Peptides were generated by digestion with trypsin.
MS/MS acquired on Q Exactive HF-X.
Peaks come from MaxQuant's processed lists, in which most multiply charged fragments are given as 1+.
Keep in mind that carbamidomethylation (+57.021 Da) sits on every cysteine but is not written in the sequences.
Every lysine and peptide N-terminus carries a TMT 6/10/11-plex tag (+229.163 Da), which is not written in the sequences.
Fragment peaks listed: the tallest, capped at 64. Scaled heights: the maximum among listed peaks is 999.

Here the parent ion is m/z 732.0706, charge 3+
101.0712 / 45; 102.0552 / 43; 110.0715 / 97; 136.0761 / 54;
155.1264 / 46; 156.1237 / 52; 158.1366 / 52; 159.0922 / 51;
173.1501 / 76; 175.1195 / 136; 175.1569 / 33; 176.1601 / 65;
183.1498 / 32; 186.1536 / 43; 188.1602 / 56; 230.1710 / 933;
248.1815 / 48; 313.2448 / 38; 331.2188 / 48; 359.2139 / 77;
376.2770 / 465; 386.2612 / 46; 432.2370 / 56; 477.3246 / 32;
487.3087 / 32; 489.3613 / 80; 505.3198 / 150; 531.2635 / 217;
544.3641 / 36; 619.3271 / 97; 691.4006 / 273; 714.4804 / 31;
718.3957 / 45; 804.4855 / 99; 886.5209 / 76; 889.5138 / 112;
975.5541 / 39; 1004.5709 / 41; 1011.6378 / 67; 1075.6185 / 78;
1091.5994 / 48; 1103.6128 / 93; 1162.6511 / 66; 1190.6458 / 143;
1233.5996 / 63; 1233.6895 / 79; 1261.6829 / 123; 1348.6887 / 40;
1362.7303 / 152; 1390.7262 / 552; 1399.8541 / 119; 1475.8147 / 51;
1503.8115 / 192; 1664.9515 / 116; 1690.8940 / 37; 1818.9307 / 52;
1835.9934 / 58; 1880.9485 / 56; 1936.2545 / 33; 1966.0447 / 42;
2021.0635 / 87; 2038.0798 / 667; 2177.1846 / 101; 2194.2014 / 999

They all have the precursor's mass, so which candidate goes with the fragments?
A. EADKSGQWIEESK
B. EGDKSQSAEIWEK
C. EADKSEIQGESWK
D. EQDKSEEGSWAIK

Selected: B, EGDKSQSAEIWEK. The number of matched b and y ions is 4 for A, 16 for B, 4 for C and 5 for D.

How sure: secure, 99%
Ion assignments:
imm Q 101.0712
imm E 102.0552
imm W 159.0922
tag ion 230.1710
a1 331.2188
b1 359.2139
y1 376.2770
y2-H2O 487.3087
y2 505.3198
b3 531.2635
y3 691.4006
y4 804.4855
b5 975.5541
y6 1004.5709
a6 1075.6185
y7 1091.5994
b6 1103.6128
a7 1162.6511
b7 1190.6458
a8 1233.6895
b8 1261.6829
a9 1362.7303
b9 1390.7262
a10 1475.8147
b10 1503.8115
b12 1818.9307
y12 1835.9934
parent 2194.2014